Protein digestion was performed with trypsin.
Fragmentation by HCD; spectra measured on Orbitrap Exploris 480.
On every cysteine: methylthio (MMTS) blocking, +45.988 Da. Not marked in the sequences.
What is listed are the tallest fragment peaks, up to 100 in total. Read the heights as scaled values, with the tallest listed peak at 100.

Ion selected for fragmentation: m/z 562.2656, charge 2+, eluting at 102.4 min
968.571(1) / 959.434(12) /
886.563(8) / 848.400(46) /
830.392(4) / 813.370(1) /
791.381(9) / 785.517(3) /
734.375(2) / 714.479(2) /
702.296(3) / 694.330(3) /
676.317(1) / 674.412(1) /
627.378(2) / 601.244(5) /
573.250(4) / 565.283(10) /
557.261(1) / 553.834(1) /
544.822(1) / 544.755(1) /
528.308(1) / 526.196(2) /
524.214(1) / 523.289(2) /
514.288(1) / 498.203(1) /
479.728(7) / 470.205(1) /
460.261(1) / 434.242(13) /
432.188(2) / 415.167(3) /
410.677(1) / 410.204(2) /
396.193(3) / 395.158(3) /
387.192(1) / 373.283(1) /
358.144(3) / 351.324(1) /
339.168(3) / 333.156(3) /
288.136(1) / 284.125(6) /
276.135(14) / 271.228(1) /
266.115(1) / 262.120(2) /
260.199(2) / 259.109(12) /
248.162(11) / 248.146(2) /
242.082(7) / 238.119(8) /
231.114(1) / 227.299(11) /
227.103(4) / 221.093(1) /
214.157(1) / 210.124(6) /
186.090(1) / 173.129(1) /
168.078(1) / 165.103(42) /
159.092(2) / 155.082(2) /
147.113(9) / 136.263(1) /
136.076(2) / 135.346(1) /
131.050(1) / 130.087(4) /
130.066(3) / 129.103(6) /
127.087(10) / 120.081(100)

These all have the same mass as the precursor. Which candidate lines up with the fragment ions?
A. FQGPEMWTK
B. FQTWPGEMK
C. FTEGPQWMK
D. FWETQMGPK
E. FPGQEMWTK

The answer is A. Matches (b and y ions) = 10 for A, 3 for B, 1 for C, 1 for D and 5 for E.

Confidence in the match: 0.99
Annotation:
  120.081 imm. F
  127.087 internal GP-CO
  129.103 y1-H2O
  130.087 y1-NH3
  147.113 y1
  155.082 internal GP
  159.092 imm. W
  227.103 internal PE
  248.162 y2
  259.109 b2-NH3
  266.115 internal GPE-H2O
  276.135 b2
  284.125 internal GPE
  288.136 internal WT
  333.156 b3
  358.144 internal PEM
  387.192 y6-H2O²⁺
  396.193 y6²⁺
  415.167 internal GPEM
  434.242 y3
  479.728 y8-H2O²⁺
  565.283 y4
  676.317 y5-H2O
  694.330 y5
  791.381 y6
  830.392 y7-H2O
  848.400 y7
  959.434 y8-NH3